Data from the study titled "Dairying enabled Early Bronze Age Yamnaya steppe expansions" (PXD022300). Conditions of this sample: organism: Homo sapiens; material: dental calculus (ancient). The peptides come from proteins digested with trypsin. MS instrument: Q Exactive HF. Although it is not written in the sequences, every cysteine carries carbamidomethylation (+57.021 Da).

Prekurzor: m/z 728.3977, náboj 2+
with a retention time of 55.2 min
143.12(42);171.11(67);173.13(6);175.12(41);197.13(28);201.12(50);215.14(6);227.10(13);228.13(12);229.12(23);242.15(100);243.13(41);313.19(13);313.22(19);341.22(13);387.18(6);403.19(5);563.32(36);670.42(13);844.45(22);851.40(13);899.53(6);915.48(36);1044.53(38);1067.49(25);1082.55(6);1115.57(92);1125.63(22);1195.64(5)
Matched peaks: {"844.45": "y8", "915.48": "y9", "1044.53": "y10", "1115.57": "y11", "171.11": "b2", "242.15": "b3", "341.22": "b4", "1082.55": "b12", "1195.64": "b13", "243.13": "y2-H2O", "143.12": "a2", "313.22": "a4", "228.13": "GGL internal", "313.19": "AAVA internal"}
Hits: {"VAAVAEAAREGGLEL": "high, 99%"}
Mods: none
Molecular formula: C62H106N18O22
Theoretical neutral mass: 1454.7729 Da
Matched intensity: 63%
Backbone bonds with an ion: 8 of 14
Stretches of unproven order: V1-A2, A8-G12, E14-L15